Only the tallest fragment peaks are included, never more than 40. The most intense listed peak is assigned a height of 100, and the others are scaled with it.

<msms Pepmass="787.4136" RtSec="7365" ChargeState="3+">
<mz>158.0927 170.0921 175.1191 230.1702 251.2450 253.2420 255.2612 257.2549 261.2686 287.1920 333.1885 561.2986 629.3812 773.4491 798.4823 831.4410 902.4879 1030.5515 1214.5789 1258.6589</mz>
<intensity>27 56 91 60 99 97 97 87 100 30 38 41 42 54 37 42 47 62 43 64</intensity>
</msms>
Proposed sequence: (+229.16)-GVAATSDDREVQELVVESAR (99%)
Mods: a TMT 6/10/11-plex tag on the N-terminus; Intensity explained: 53%; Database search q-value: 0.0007; Source protein: Talin (MGAL_10B081162, A0A8B6F0P5); Location: 1150-1169; Residues the ladder does not order: V2-T5, S6-D7, D8-R9, E10-V11, L14-V15, V16-E17, S18-A19
Peak labels: y1-NH3 (158.0927), y1 (175.1191), tag ion (230.1702), b1 (287.1920), y3 (333.1885), y5 (561.2986), b5 (629.3812), y7 (773.4491), b7 (831.4410), y8 (902.4879), y9 (1030.5515), b10-NH3 (1214.5789), y11 (1258.6589)

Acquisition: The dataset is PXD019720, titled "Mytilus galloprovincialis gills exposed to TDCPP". The material is from Mytilus galloprovincialis. Sample conditions: run type: fraction series; material: gills; mixed conditions: control, solvent control (acetone) and TDCPP 10 µg/L at 7 and 28 days; extract: high pH reversed-phase peptide fraction; fraction: fraction 1. Cleaved with trypsin. Measurements were performed with LTQ Orbitrap Elite as the instrument.